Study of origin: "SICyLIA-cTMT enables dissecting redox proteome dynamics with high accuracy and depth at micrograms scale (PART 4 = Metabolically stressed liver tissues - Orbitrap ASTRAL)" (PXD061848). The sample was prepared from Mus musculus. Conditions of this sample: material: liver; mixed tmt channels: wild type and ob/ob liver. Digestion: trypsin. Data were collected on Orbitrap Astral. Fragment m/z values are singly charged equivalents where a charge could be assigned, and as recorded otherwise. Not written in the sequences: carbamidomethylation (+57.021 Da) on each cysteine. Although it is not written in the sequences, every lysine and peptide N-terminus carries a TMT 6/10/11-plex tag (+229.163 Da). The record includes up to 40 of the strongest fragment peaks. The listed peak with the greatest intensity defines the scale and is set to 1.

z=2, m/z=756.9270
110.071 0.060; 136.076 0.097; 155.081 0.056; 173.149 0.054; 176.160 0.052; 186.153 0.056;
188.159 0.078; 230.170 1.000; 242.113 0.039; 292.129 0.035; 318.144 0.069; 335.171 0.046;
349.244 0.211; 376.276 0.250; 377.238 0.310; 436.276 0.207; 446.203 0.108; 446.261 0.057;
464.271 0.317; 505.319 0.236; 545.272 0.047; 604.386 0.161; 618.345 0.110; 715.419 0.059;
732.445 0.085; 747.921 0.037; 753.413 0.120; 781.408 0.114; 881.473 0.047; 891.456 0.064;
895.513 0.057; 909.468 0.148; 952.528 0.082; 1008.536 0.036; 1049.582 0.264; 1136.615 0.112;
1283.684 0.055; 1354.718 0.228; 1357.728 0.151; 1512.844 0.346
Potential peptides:
1. FSPGYQVEK 99%
PTMs: only the fixed ones; Calculated mass: 1511.8390 Da; Error: +0.3 ppm; Explained intensity: 86%; Protein: UDP-glucuronosyltransferase (Ugt2b35, Q8BJL9); Residues: 174-182; Taxon: Mus musculus; Measured neutral mass: 1511.839 Da
Fragment annotation: 136.076 immonium Y, 155.081 int PG, 230.170 cleaved tag, 242.113 int SPG, 292.129 int YQ, 318.144 int PGY, 349.244 a1+, 376.276 y1+, 377.238 b1+, 436.276 a2+, 446.203 int PGYQ, 446.261 b2-H2O+, 464.271 b2+, 505.319 y2+, 545.272 int PGYQV, 604.386 y3+, 618.345 b4+, 715.419 y4-NH3+, 732.445 y4+, 747.921 p-H2O++, 753.413 a5+, 781.408 b5+, 881.473 a6+, 891.456 b6-H2O+, 895.513 y5+, 909.468 b6+, 952.528 y6+, 1008.536 b7+, 1049.582 y7+, 1136.615 y8+, 1512.844 p+